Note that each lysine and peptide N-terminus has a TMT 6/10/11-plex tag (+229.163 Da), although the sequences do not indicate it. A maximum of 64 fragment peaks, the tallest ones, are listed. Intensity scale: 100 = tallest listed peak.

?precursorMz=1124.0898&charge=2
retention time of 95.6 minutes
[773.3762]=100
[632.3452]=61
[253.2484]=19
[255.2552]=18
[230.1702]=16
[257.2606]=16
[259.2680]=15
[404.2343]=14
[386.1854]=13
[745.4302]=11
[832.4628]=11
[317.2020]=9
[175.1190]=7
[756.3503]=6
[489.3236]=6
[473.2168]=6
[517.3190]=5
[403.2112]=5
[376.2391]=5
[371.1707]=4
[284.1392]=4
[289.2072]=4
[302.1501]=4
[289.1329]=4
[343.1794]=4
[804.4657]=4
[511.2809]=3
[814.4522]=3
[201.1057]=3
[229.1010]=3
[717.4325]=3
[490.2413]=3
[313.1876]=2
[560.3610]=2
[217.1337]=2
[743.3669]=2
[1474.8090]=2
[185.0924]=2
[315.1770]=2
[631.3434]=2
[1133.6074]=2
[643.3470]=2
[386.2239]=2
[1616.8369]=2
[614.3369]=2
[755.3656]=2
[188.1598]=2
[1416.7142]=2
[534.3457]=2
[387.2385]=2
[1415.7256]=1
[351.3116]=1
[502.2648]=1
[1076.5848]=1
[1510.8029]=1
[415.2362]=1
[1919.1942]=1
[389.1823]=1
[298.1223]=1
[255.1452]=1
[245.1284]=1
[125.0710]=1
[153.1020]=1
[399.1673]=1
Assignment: SSIDISPFGLLDPWSPMR
Confidence in the match: 99%
Chemical formula: C100[13C]4H160N23[15N]O29S
Share of listed intensity explained: 77%
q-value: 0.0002
Precursor neutral mass: 2246.165 Da
Order not fixed by the main ion series: P7-F8, L10-D12, P13-W14, P16-M17
Labelled peaks:
mz,ion
175.1190,y1+
403.2112,y3+
490.2413,y4+
773.3762,y6+
1415.7256,y12+
317.2020,b1+
404.2343,b2+
517.3190,b3+
632.3452,b4+
745.4302,b5+
832.4628,b6+
1076.5848,b8+
1133.6074,b9+
1474.8090,b12+
289.1329,y2-NH3+
386.1854,y3-NH3+
473.2168,y4-NH3+
755.3656,y6-H2O+
756.3503,y6-NH3+
743.3669,y13-NH3++
386.2239,b2-H2O+
614.3369,b4-H2O+
814.4522,b6-H2O+
289.2072,a1+
376.2391,a2+
489.3236,a3+
717.4325,a5+
804.4657,a6+
185.0924,internal-SP
201.1057,internal-PM-CO
217.1337,internal-PF-CO
229.1010,internal-PM
245.1284,internal-PF
284.1392,internal-PW
302.1501,internal-PFG
371.1707,internal-PWS
389.1823,internal-SPFG
399.1673,internal-DPW
415.2362,internal-PFGL
643.3470,internal-PFGLLD
230.1702,whole tag

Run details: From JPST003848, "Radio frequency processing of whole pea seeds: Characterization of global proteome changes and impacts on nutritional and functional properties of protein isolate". Sample origin: Lathyrus oleraceus subsp. oleraceus. Sample details: material: seed protein isolate. Digested with trypsin. Instrument | Q Exactive.